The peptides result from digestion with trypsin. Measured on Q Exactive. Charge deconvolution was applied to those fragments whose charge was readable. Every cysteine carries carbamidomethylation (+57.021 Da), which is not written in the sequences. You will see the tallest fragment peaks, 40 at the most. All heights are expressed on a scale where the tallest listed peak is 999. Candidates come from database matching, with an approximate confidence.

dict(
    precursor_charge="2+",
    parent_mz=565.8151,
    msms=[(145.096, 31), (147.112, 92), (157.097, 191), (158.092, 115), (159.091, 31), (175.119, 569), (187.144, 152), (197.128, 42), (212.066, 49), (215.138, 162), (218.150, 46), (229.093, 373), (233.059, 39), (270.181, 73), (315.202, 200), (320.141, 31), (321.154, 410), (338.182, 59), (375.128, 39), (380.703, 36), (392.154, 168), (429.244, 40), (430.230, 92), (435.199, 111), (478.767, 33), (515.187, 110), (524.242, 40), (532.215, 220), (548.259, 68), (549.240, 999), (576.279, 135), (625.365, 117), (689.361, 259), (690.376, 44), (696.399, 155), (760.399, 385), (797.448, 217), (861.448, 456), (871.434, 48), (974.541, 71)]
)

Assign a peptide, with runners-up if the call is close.
GVLTALM[Oxidation]NPAK
Match confidence: confident

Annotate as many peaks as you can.
147.112: y1
157.097: b2
218.150: y2
270.181: b3
315.202: y3
380.703: y7 2+
429.244: y4
478.767: y9-H2O 2+
576.279: y5
625.365: y6-CH4SO
689.361: y6
696.399: y7-CH4SO
760.399: y7
797.448: y8-CH4SO
861.448: y8

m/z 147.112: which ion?
Peak at m/z 147.112, assigned y1: the last residue (K), charge 1+.